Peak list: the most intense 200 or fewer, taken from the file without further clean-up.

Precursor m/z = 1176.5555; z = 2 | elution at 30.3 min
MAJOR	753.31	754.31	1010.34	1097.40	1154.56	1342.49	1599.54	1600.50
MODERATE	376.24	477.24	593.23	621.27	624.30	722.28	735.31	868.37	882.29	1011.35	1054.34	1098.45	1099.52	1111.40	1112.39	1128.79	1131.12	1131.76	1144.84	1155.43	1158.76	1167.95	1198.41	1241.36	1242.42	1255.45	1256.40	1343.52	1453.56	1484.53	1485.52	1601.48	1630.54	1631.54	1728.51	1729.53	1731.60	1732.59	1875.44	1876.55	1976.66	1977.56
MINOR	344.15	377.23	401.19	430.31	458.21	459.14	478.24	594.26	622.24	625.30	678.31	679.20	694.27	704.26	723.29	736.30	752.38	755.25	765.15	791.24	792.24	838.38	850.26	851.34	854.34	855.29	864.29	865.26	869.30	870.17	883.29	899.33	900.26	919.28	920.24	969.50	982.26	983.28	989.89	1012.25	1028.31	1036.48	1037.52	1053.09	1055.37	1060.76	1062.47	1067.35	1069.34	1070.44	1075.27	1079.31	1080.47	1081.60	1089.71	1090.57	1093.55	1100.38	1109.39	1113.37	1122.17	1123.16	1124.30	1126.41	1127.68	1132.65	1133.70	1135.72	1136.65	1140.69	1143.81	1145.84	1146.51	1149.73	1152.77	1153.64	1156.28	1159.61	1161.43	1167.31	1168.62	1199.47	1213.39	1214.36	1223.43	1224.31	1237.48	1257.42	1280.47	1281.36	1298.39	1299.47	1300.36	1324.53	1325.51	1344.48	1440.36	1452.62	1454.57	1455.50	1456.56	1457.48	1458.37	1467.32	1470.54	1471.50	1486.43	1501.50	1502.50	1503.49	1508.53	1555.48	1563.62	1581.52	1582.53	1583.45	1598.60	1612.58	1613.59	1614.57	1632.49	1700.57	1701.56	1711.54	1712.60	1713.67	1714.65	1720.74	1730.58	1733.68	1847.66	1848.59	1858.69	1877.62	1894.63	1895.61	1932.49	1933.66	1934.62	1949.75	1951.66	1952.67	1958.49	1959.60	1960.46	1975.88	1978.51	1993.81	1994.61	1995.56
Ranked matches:
* (+229.16)-GGGGYTC(+57.02)QSGSGWDEFTK(+229.16)	0.99
Precursor mass error: +3.0 ppm; Protein: Desmoplakin (DSP, P15924); Protein positions: 168-185; Protein's organism: Homo sapiens; Measured neutral mass: 2351.096 Da; Residues whose order the peaks leave open: G1-G3
Fragment ions: y1 (376.24); y2 (477.24); y3 (624.30); y4 (753.31); y5 (868.37); y6 (1054.34); y7 (1111.40); y8 (1198.41); y9 (1255.45); y10 (1342.49); y11 (1470.54); y12 (1630.54); y13 (1731.60); y15 (1951.66); b3 (401.19); b4 (458.21); b5 (621.27); b6 (722.28); b7 (882.29); b8 (1010.34); b9 (1097.40); b10 (1154.56); b11 (1241.36); b12 (1298.39); b13 (1484.53); b14 (1599.54); b15 (1728.51); b17 (1976.66); y4-18 (735.31); y5-18 (850.26); y5-17 (851.34); y10-18 (1324.53); y11-18 (1452.62); y11-17 (1453.56); y12-17 (1613.59); y13-17 (1714.65); y15-18 (1933.66); b9-18 (1079.31); b11-18 (1223.43); b12-17 (1281.36); b14-18 (1581.52); b14-17 (1582.53); a5 (593.23); a6 (694.27); a7 (854.34); a8 (982.26); a9 (1069.34); a11 (1213.39); a13 (1456.56); a16 (1847.66); y1 M+1 (377.23); y2 M+1 (478.24); b5 M+1 (622.24); y3 M+1 (625.30); b6 M+1 (723.29); y4 M+1 (754.31); y5 M+1 (869.30); b7 M+1 (883.29); b8 M+1 (1011.35); y6 M+1 (1055.37); b9 M+1 (1098.45); y7 M+1 (1112.39); b10 M+1 (1155.43); y8 M+1 (1199.47); b11 M+1 (1242.42); y9 M+1 (1256.40); b12 M+1 (1299.47); y10 M+1 (1343.52); y11-17 M+1 (1454.57); y11 M+1 (1471.50); b13 M+1 (1485.52); b14-17 M+1 (1583.45); b14 M+1 (1600.50); y12-17 M+1 (1614.57); y12 M+1 (1631.54); b15 M+1 (1729.53); y13 M+1 (1732.59); y15-18 M+1 (1934.62); y15 M+1 (1952.67); b17 M+1 (1977.56)

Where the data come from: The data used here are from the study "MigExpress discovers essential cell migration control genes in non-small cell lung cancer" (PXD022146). The sample analysed here came from Homo sapiens. enzyme=trypsin. Instrument: Orbitrap Fusion Lumos, CID. Fragment tolerance: 0.5 m/z.